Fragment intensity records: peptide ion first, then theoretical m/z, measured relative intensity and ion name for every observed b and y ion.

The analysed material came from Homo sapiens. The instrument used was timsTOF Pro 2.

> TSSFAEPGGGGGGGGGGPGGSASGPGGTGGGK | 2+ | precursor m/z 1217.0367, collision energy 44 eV
peak(476.246, 576) y6
peak(687.342, 474) y9
peak(834.363, 677) b9
peak(845.411, 186) y11
peak(1290.535, 999) b17
peak(1371.625, 847) y19
peak(1588.662, 914) b21

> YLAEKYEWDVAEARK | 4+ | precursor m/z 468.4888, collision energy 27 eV
peak(374.251, 999) y3
peak(477.234, 295) b4
peak(503.294, 760) y4
peak(574.331, 295) y5
peak(605.329, 352) b5
peak(673.399, 422) y6
peak(697.857, 802) y11^2
peak(788.426, 310) y7
peak(897.435, 366) b7
peak(974.505, 324) y8
peak(1103.548, 408) y9

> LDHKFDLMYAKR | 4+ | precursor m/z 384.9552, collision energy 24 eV
peak(269.161, 478) y4^2
peak(303.214, 788) y2
peak(366.177, 408) b3
peak(374.251, 549) y3
peak(522.271, 183) y8^2
peak(537.314, 661) y4
peak(668.355, 366) y5
peak(756.367, 689) b6
peak(781.439, 999) y6
peak(896.466, 802) y7

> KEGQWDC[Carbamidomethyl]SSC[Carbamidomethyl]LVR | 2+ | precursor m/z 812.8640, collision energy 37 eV
peak(629.304, 888) b5
peak(744.331, 721) b6
peak(881.397, 518) y7
peak(996.424, 500) y8
peak(1182.503, 999) y9
peak(1367.583, 370) y11

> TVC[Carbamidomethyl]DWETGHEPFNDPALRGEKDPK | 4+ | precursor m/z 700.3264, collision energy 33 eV
peak(244.166, 627) y2
peak(359.193, 128) y3
peak(361.154, 372) b3
peak(476.181, 755) b4
peak(555.817, 837) y10^2
peak(608.240, 476) b10^2
peak(613.330, 604) y11^2
peak(662.260, 859) b5
peak(670.352, 314) y12^2
peak(730.301, 139) b12^2
peak(791.303, 430) b6
peak(792.412, 999) y14^2
peak(856.934, 534) y15^2
peak(953.974, 360) y17^2
peak(1004.498, 534) y18^2
peak(1110.627, 139) y10
peak(1215.474, 128) b10
peak(1220.553, 116) b21^2
peak(1583.818, 430) y14

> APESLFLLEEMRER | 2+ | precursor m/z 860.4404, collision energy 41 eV
peak(298.140, 791) b3
peak(498.256, 416) b5
peak(591.303, 978) y4
peak(720.346, 479) y5
peak(758.408, 500) b7
peak(849.388, 812) y6
peak(962.472, 999) y7
peak(1075.556, 728) y8
peak(1222.625, 479) y9

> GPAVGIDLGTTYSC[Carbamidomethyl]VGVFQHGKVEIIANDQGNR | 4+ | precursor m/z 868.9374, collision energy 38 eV
peak(325.187, 146) b4
peak(352.160, 893) y6^2
peak(474.242, 360) y4
peak(495.293, 133) b6
peak(703.312, 346) y6
peak(774.349, 786) y7
peak(775.905, 999) y14^2
peak(913.469, 346) y16^2
peak(1000.517, 959) y9
peak(1228.628, 813) y11
peak(1246.111, 173) y22^2
peak(1296.635, 320) y23^2
peak(1375.669, 799) y25^2
peak(1432.211, 639) y26^2